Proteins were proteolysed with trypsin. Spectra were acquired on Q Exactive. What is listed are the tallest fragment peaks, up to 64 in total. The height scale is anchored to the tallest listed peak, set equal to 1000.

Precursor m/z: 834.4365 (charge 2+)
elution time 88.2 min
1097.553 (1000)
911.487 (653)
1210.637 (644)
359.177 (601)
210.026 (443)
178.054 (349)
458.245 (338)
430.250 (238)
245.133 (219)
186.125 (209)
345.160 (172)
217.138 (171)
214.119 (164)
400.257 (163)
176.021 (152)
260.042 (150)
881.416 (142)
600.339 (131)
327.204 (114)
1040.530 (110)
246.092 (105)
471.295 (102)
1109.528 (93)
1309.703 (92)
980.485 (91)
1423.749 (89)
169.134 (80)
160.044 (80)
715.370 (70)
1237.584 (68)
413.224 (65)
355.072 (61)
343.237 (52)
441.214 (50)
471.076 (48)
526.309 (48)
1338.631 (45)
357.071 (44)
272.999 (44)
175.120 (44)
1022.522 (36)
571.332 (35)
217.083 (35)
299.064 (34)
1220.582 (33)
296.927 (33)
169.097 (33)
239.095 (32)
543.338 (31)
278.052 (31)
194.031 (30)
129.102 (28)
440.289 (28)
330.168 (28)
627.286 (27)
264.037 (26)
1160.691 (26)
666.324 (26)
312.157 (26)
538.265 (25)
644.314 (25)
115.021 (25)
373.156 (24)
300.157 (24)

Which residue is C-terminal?
K (lysine).

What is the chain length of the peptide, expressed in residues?
16 residues.

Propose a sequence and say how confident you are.
IMNVIGEPVDEAGPVK
Confidence in the match: 0.99

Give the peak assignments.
{"y1-H2O": 129.102, "int NV-CO": 186.125, "int NV": 214.119, "a2": 217.138, "b2": 245.133, "int MN": 246.092, "int IGE": 300.157, "int PVD": 312.157, "int NVI": 327.204, "y3": 343.237, "int MNV": 345.160, "b3": 359.177, "y4": 400.257, "a4": 430.250, "b4-NH3": 441.214, "b4": 458.245, "y5": 471.295, "a5": 543.338, "b5": 571.332, "y6": 600.339, "y7": 715.370, "y9": 911.487, "y10-H2O": 1022.522, "y10": 1040.530, "y11": 1097.553, "y12": 1210.637, "y13": 1309.703, "y14": 1423.749}
Probably mixed in: TDLTQEVSQQTFDR, charge 2, m/z 834.40; its peaks: y1 175.120, b2 217.083, b3 330.168, y4 538.265, y5 666.324, y7 881.416, y8 980.485, y9 1109.528, y10 1237.584, y11 1338.631